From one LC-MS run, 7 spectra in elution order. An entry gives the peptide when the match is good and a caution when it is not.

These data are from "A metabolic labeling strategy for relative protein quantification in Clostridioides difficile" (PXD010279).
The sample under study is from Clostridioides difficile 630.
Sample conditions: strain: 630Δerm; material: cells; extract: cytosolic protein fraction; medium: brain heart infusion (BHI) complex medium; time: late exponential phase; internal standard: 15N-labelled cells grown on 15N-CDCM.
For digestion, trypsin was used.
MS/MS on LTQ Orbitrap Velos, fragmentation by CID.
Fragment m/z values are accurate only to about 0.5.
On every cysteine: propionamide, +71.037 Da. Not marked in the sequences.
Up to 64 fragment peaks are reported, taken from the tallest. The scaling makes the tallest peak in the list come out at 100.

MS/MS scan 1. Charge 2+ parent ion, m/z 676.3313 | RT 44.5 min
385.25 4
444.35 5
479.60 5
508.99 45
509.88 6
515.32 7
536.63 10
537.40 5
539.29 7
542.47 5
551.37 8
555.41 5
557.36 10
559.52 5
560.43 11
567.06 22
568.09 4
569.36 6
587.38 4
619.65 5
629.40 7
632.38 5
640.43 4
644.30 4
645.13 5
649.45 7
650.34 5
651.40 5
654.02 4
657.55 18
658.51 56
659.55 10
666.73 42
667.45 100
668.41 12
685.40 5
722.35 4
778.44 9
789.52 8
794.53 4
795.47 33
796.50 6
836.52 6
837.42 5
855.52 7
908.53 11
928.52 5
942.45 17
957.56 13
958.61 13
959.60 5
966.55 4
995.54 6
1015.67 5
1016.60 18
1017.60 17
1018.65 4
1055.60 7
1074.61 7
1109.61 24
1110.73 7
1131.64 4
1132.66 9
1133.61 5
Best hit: IENSLQPYEMK
Match probability: 99%
Elemental formula: C59H94N14O20S; Mass error: -0.7 ppm; Backbone bonds with an ion: 6 of 10; From protein: Bifunctional purine biosynthesis protein PurH (purH, Q18CW0)
Labelled peaks: y6 at 795.47, y9 at 1109.61, y7 at 908.53, b5 at 557.36, y6-NH3 at 778.44, y5-H2O at 649.45, y9 iso1 at 1110.73, b9 at 1074.61, b5-H2O at 539.29, y8 at 995.54, y6 iso1 at 796.50, b8-NH3 at 928.52, b4 at 444.35, b6 at 685.40

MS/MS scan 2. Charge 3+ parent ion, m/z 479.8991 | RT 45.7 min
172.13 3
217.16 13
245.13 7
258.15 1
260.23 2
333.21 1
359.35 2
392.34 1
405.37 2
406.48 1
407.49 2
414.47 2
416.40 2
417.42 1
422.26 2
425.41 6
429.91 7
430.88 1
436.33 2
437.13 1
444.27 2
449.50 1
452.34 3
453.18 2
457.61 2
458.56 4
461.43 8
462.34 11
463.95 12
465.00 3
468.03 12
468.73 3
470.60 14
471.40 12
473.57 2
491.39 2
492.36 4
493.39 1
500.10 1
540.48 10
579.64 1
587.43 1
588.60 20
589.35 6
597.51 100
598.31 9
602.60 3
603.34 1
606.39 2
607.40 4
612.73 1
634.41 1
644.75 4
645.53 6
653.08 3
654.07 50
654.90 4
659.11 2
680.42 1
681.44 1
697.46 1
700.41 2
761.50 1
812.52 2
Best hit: MLNTENKDSMVR
Match probability: 99%
Elemental formula: C57H100N18O21S2; Mass error: +0.2 ppm; Backbone bonds with an ion: 6 of 11; From protein: Phosphoribosylformylglycinamidine synthase (purL, Q18CW3)
Labelled peaks: y10++ at 597.51, y11++ at 654.07, y10-H2O++ at 588.60, a2 at 217.16, y9++ at 540.48, b2 at 245.13, y7++ at 425.41, y4 at 492.36, y5 at 607.40, y4 iso1 at 493.39

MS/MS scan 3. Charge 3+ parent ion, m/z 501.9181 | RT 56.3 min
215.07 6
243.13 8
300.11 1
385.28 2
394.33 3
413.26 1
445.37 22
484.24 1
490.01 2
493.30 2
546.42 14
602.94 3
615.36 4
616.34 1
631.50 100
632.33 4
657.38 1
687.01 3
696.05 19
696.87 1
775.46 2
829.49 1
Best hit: IEGISDLRDESNR
Match probability: 90%
Elemental formula: C60H102N20O25; Mass error: -0.0 ppm; Backbone bonds with an ion: 5 of 12; From protein: DNA gyrase subunit A (gyrA, Q18C90)
Labelled peaks: y11++ at 631.50, y7++ at 445.37, y12++ at 696.05, y9++ at 546.42, b2 at 243.13, a2 at 215.07, b6 at 615.36, y12-H2O++ at 687.01, y10++ at 602.94, a4 at 385.28, b4 at 413.26, b6 iso1 at 616.34

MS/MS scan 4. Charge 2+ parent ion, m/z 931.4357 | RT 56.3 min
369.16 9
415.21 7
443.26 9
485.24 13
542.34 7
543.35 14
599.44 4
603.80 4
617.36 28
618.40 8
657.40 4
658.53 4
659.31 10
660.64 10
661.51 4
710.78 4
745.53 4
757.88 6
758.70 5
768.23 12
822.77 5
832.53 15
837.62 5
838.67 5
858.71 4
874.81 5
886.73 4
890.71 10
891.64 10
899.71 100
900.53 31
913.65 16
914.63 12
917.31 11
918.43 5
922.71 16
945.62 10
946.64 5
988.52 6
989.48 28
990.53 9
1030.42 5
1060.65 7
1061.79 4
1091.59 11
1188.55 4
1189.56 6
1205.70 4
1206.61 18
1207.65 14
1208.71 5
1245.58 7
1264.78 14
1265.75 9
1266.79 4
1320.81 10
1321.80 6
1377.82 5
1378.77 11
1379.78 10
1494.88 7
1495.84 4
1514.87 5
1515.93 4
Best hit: M(ox)AESYGFDISKPATNSK
Match probability: 99%
Elemental formula: C80H124N20O29S; Mass error: +0.3 ppm; Backbone bonds with an ion: 7 of 16; From protein: Formate acetyltransferase (plfB, Q189V5)
Labelled peaks: y6 at 617.36, prec-H2O++ at 922.71, y8 at 832.53, y12 at 1264.78, y11 at 1207.65, b8 at 917.31, y9 at 945.62, y12 iso1 at 1265.75, y6 iso1 at 618.40, b11 at 1245.58, y10 at 1060.65, b9 at 1030.42, b8 iso1 at 918.43, y11 iso1 at 1208.71, y9 iso1 at 946.64, y10 iso1 at 1061.79, y6-H2O at 599.44, y7 at 745.53

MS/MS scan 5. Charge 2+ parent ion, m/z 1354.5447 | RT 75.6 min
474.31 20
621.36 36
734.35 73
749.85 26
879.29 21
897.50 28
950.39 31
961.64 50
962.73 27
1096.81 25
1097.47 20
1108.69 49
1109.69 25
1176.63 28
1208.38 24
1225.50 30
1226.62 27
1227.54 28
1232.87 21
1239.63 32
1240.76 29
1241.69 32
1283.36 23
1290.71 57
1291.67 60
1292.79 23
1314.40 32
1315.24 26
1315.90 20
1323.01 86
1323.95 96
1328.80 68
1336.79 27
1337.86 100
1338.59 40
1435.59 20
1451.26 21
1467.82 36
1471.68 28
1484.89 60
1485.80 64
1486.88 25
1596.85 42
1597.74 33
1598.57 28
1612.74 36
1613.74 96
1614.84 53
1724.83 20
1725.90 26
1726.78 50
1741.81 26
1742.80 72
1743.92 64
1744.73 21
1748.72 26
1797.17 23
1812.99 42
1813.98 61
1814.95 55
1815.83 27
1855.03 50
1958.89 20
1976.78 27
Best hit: YNEEDNMAEEEDMM(ox)NLLM(ox)EGIR
Match probability: 80%
Alternative assignments: YNEEDNMAEEEDM(ox)MNLLM(ox)EGIR - 10%
Localization is not certain.
From protein: Valine--tRNA ligase (valS, Q180A1)
Labelled peaks (best match): y6 at 734.35, y8 at 961.64, y9 at 1108.69, y15 at 1812.99, y5 at 621.36, y13 at 1612.74, y10 at 1239.63, b8-NH3 at 950.39, b10 at 1225.50, y10 iso1 at 1240.76, y8 iso1 at 962.73, b10 iso1 at 1226.62, y14-NH3 iso1 at 1725.90, y14 at 1741.81, y9 iso1 at 1109.69, b10-NH3 at 1208.38, b7-NH3 at 879.29, y14-NH3 at 1724.83, y4 at 474.31

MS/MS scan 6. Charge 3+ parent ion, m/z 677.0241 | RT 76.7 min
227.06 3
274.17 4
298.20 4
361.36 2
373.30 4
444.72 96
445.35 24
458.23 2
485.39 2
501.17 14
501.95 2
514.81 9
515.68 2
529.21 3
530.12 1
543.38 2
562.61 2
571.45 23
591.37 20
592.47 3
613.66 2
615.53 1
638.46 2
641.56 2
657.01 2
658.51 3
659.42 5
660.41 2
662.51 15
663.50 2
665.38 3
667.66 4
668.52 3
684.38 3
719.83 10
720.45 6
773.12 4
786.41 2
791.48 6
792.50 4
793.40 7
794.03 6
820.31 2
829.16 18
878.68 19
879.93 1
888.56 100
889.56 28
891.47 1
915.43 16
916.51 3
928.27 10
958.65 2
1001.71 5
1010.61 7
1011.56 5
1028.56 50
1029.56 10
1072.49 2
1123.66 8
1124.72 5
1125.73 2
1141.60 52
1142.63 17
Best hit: LANGESIDDILPEAFAVVR
Match probability: 99%
Elemental formula: C90H145N23O30; Mass error: -1.1 ppm; Backbone bonds with an ion: 11 of 18; From protein: Protein translocase subunit SecA 1 (secA1, Q18CN0)
Labelled peaks: y8 at 888.56, y8++ at 444.72, b11 at 1141.60, b10 at 1028.56, y8 iso1 at 889.56, b11++ at 571.45, y5 at 591.37, b17++ at 878.68, b16++ or y15-NH3++ at 829.16, b11 iso1 at 1142.63, b9 at 915.43, y6 at 662.51, y9++ at 501.17, b14++ at 719.83, b18++ at 928.27, b10 iso1 at 1029.56, b10++ at 514.81, b11-H2O at 1123.66, b15++ at 793.40, b10-H2O at 1010.61, y7 at 791.48, b10-H2O iso1 at 1011.56, b11-H2O iso1 at 1124.72, y9 at 1001.71, y3 at 373.30, y7 iso1 at 792.50, y14++ at 773.12, y2 at 274.17, b13++ at 684.38, b9 iso1 at 916.51, y5 iso1 at 592.47, b5 at 485.39, y6 iso1 at 663.50

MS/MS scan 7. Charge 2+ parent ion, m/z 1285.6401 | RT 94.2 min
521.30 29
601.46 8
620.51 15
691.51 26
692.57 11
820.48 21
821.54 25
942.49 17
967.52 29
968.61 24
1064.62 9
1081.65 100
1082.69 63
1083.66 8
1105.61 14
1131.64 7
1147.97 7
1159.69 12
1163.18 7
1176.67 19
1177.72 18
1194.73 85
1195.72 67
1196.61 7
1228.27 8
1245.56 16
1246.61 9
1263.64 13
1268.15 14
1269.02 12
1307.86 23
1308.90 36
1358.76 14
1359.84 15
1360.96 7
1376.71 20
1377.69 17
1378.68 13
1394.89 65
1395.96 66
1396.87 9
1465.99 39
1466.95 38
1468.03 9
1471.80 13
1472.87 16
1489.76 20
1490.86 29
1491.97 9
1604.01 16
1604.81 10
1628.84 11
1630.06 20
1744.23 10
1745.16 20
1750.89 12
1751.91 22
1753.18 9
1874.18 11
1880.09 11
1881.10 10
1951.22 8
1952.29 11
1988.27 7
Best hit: VELLENEDYASLLNFEAVQAFR
Match probability: 99%
Elemental formula: C116H176N28O38; Mass error: -1.7 ppm; Backbone bonds with an ion: 11 of 21; From protein: Pyruvate:ferredoxin oxidoreductase (pfo, Q183B6)
Labelled peaks: y9 at 1081.65, y10 at 1194.73, y10 iso1 at 1195.72, y12 iso1 at 1395.96, y12 at 1394.89, y9 iso1 at 1082.69, y13 at 1465.99, y13 iso1 at 1466.95, y4 at 521.30, y8 at 967.52, y6 at 691.51, y11 at 1307.86, y7 at 820.48, b13 at 1489.76, b12 at 1376.71, b10 at 1176.67, b8 at 942.49, b12 iso1 at 1377.69, b13-NH3 at 1472.87, b14 at 1604.01, y5 at 620.51, b12-H2O at 1358.76, b9 at 1105.61, b13-H2O at 1471.80, b11 at 1263.64, b15 at 1750.89, b10-NH3 at 1159.69, b16 at 1880.09, y14 at 1628.84, y6 iso1 at 692.57, b16 iso1 at 1881.10, y9-NH3 at 1064.62